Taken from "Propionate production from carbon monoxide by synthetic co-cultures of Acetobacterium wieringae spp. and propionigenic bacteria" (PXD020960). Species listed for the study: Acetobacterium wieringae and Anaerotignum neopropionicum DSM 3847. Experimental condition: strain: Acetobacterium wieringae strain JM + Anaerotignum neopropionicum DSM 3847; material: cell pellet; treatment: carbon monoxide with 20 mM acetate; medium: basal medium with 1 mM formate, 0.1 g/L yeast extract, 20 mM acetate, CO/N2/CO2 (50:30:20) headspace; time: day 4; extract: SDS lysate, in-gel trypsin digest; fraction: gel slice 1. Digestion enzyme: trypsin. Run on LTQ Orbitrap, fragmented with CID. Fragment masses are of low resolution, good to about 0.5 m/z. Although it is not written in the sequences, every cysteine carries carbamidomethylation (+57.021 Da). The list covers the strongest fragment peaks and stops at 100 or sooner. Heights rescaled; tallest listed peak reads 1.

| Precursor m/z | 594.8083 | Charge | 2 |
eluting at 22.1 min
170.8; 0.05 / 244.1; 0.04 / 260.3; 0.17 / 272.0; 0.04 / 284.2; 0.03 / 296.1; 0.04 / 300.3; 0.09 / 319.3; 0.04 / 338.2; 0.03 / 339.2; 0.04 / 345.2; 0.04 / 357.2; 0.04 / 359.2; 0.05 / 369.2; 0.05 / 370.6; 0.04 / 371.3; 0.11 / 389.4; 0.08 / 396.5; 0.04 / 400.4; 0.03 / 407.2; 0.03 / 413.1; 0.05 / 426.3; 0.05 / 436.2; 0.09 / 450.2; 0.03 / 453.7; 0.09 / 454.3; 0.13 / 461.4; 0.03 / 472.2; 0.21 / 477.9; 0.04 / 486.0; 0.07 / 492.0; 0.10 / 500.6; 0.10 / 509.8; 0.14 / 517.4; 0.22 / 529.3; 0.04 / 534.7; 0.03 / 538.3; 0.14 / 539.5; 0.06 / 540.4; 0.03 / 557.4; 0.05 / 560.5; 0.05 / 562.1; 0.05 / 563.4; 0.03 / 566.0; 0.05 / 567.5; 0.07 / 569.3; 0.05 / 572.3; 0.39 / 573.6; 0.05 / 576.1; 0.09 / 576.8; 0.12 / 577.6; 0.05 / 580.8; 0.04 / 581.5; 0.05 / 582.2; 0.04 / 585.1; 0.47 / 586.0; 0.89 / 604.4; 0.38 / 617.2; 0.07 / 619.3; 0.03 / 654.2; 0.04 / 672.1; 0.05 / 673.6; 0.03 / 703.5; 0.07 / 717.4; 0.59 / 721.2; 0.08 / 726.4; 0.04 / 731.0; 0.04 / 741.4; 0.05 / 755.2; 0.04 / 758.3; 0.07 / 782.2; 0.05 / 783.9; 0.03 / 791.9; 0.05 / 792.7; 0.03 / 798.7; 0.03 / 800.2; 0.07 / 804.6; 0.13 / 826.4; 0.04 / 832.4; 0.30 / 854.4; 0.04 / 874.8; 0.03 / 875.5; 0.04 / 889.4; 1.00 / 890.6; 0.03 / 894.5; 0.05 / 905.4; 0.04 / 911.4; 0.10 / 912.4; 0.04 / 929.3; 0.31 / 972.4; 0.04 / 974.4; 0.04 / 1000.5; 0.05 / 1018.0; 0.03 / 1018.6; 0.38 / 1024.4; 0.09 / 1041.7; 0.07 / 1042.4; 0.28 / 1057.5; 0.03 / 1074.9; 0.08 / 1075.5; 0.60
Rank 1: IGEGDLSQEIK
Confidence in the match: almost certain, 99%
Mods: none
Monoisotopic mass: 1187.6034 Da
Error: -1.1 ppm
Intensity explained: 59%
Measured neutral mass: 1187.602 Da
Order not shown by the fragments: Q8-E9
Matched peaks: 260.3 [y(2)], 517.4 [y(4)], 604.4 [y(5)], 717.4 [y(6)], 832.4 [y(7)], 889.4 [y(8)], 1018.6 [y(9)], 509.8 [y(9)^2], 1075.5 [y(10)], 538.3 [y(10)^2], 300.3 [b(3)], 357.2 [b(4)], 472.2 [b(5)], 929.3 [b(9)], 1042.4 [b(10)], 371.3 [y(3)-H2O], 436.2 [y(8)-H2O^2], 1000.5 [y(9)-H2O], 339.2 [b(4)-H2O], 454.3 [b(5)-H2O], 654.2 [b(7)-H2O], 911.4 [b(9)-H2O], 1024.4 [b(10)-H2O], 586.0 [prec-H2O^2], 890.6 [y(8) iso1]